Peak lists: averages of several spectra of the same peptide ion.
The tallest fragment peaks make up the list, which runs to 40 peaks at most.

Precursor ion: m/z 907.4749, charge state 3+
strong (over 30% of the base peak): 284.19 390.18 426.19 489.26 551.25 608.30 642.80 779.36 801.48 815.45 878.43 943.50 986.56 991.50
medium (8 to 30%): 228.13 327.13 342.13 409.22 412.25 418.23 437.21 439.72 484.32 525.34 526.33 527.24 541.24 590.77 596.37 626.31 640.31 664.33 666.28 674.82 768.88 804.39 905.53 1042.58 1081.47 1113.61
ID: DPNVTVNPDEVVSLGAAVQGGVLAGDVK, highly likely
Modifications: none | Formula: C117H194N32O42 | Monoisotopic mass: 2719.4028 Da | Intensity explained: 34% | Cleavages seen: 11 of 27
Peak labels:
m/z 418.23: y4+
m/z 489.26: y5+
m/z 815.45: y9+
m/z 943.50: y10+
m/z 1042.58: y11+
m/z 1113.61: y12+
m/z 327.13: b3+
m/z 426.19: b4+
m/z 527.24: b5+
m/z 626.31: b6+
m/z 1081.47: b10+
m/z 608.30: b6-H2O+
m/z 284.19: int(VLA)
m/z 342.13: int(PDE)

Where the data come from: The sample analysed here came from Zea mays. The technique used to fragment the peptides was CID.